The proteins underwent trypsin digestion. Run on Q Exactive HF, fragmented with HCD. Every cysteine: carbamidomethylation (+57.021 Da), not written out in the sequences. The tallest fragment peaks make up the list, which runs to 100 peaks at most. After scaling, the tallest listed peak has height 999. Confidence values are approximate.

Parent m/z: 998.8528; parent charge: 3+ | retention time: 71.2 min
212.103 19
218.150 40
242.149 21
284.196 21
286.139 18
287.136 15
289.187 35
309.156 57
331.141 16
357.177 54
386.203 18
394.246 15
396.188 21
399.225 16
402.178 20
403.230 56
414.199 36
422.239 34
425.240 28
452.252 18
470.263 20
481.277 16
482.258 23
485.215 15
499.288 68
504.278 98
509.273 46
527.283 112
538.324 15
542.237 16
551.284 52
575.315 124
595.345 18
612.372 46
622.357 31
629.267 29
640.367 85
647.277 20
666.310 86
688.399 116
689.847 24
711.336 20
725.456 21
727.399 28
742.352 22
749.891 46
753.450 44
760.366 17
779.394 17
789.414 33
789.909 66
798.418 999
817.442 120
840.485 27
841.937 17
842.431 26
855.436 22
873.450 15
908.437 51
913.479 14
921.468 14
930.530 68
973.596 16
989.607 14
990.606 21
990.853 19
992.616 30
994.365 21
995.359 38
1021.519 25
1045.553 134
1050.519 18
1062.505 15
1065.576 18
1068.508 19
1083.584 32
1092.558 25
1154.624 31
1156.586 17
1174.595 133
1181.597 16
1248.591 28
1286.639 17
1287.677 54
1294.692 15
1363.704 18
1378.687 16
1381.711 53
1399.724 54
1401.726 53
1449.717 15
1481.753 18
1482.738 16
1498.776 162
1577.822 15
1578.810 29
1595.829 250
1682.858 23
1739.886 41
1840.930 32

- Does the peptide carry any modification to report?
  No, none.

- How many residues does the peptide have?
  Peptide length = 30 residues.

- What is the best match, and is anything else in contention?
  GLADGIILSGWATGSPPNLEDLELATNAAK (confident)

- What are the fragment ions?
  212.10 -> PN internal | 218.15 -> y2 | 242.15 -> b3 | 284.20 -> GII internal | 286.14 -> DGI internal | 287.14 -> ATN internal | 289.19 -> y3 | 309.16 -> PPN internal | 331.14 -> SGW internal | 357.18 -> b4 | 386.20 -> y4-17 | 396.19 -> b5-18 | 399.23 -> DGII internal | 402.18 -> SGWA internal | 403.23 -> y4 | 414.20 -> b5 | 422.24 -> PPNL internal | 499.29 -> a6 | 504.28 -> y5 | 509.27 -> b6-18 | 527.28 -> b6 | 551.28 -> PPNLE internal | 575.32 -> y6 | 612.37 -> a7 | 622.36 -> b7-18 | 640.37 -> b7 | 666.31 -> PPNLED internal | 688.40 -> y7 | 725.46 -> a8 | 749.89 -> y14^2+ | 753.45 -> b8 | 789.41 -> y15-18^2+ | 789.91 -> y15-17^2+ | 798.42 -> y15^2+ | 817.44 -> y8 | 840.49 -> b9 | 841.94 -> y16^2+ | 842.43 -> y16^2+ 13C | 930.53 -> y9 | 1045.55 -> y10 | 1065.58 -> b11-18 | 1083.58 -> b11 | 1154.62 -> b12 | 1156.59 -> y11-18 | 1174.60 -> y11 | 1287.68 -> y12 | 1381.71 -> b15-18 | 1399.72 -> b15 | 1401.73 -> y13 | 1481.75 -> y14-17 | 1498.78 -> y14 | 1577.82 -> y15-18 | 1578.81 -> y15-17 | 1595.83 -> y15 | 1682.86 -> y16 | 1739.89 -> y17 | 1840.93 -> y18

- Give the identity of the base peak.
  At m/z 798.418: y15^2+, corresponding to the last 15 residues (PPNLEDLELATNAAK), charge 2+.